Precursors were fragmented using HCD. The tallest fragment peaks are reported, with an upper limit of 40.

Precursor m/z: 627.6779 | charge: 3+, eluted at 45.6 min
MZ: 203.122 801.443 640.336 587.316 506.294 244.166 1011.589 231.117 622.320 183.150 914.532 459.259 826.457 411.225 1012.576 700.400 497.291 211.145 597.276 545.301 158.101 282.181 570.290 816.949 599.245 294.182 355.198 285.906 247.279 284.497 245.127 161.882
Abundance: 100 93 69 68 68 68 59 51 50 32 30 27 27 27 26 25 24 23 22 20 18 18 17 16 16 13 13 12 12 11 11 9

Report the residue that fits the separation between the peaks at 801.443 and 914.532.
The residue mass of leucine or isoleucine (L/I) is 113.084, which matches the gap of 113.089.

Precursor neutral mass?
1880.012 Da. Working: subtract the proton mass 1.00728 from the m/z, then multiply by 3.

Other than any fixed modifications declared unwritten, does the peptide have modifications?
None.

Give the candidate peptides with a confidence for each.
MVPLAEQTPLTLQSQPK
How sure: 99%

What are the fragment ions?
183.150 is internal-PL-28; 203.122 is a2; 211.145 is internal-PL; 231.117 is b2; 244.166 is y2; 282.181 is internal-PLA; 355.198 is y3-17; 411.225 is internal-PLAE; 459.259 is y4; 497.291 is y9-18^2+; 506.294 is y9^2+; 570.290 is y5-17; 587.316 is y5; 700.400 is y6; 801.443 is y7; 816.949 is y15-18^2+; 914.532 is y8; 1011.589 is y9